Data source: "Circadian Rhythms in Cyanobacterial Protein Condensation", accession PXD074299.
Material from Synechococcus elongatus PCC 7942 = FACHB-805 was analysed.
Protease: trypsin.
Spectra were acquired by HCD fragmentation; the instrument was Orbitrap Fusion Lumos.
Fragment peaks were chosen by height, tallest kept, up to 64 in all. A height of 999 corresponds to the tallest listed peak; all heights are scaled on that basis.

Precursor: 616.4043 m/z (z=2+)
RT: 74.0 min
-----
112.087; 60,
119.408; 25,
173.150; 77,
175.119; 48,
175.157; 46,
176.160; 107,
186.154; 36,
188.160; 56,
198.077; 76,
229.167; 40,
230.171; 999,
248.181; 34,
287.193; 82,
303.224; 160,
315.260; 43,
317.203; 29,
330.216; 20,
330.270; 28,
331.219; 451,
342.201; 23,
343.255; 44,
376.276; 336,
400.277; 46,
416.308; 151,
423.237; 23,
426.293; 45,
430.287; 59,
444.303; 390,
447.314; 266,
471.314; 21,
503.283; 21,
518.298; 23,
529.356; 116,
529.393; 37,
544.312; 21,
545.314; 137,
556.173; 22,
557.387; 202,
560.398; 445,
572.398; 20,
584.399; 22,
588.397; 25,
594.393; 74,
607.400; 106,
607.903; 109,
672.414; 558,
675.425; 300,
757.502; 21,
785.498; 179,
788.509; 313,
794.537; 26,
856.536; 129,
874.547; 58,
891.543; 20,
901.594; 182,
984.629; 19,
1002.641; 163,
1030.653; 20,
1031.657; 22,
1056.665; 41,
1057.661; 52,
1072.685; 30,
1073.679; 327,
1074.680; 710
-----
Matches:
1. (tmt)-TIIDLAK(tmt), probability 0.99
Modified residues: a TMT 6/10/11-plex tag on the N-terminus and a TMT 6/10/11-plex tag on K7; Precursor error: -1.0 ppm; Stretches of unproven order: none
Peak identities: 230.17 [intact tag], 303.22 [a1], 331.22 [b1], 342.20 [internal IID], 376.28 [y1], 416.31 [a2], 426.29 [b2-H2O], 430.29 [y2-NH3], 444.30 [b2], 447.31 [y2], 529.39 [a3], 557.39 [b3], 560.40 [y3], 607.40 [prec-H2O++], 607.90 [prec-H2O++ 13C], 672.41 [b4], 675.43 [y4], 757.50 [a5], 785.50 [b5], 788.51 [y5], 856.54 [b6], 901.59 [y6]